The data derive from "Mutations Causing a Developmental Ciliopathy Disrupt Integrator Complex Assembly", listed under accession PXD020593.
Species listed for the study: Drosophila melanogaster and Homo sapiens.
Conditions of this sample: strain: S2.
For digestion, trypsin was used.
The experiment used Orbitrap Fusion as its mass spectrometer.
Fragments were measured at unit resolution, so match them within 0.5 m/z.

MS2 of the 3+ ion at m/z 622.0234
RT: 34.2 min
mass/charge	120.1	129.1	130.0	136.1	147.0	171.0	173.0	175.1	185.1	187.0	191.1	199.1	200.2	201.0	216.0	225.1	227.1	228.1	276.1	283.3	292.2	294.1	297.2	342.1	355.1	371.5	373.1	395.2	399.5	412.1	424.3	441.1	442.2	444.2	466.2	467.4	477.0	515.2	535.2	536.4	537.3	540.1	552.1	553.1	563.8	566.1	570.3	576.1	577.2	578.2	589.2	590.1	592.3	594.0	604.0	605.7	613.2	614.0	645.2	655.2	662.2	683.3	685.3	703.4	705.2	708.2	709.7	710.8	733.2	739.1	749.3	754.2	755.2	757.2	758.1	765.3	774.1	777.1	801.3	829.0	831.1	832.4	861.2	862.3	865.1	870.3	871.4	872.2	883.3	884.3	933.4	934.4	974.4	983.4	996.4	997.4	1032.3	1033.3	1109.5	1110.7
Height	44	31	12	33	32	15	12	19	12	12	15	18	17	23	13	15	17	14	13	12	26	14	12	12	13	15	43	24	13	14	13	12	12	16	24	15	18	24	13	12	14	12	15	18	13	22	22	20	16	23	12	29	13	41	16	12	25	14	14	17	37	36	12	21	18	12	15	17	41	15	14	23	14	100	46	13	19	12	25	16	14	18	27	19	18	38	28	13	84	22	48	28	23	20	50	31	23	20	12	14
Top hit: LLHLLLDDVVAFAAPEK
Conf.: 99%
Monoisotopic mass: 1863.0506 Da | Precursor mass error: -1.2 ppm | Share of listed intensity explained: 22% | Stretches of unproven order: H3-L6
Interpreted peaks: 147.0 (y1+), 276.1 (y2+), 373.1 (y3+), 444.2 (y4+), 515.2 (y5+), 662.2 (y6+), 733.2 (y7+), 832.4 (y8+), 466.2 (y9++), 227.1 (b2+), 703.4 (b6+), 933.4 (b8+), 566.1 (b10++), 710.8 (b13++), 645.2 (y6-NH3+), 199.1 (a2+), 120.1 (immonium F), 934.4 (b8+ isotope)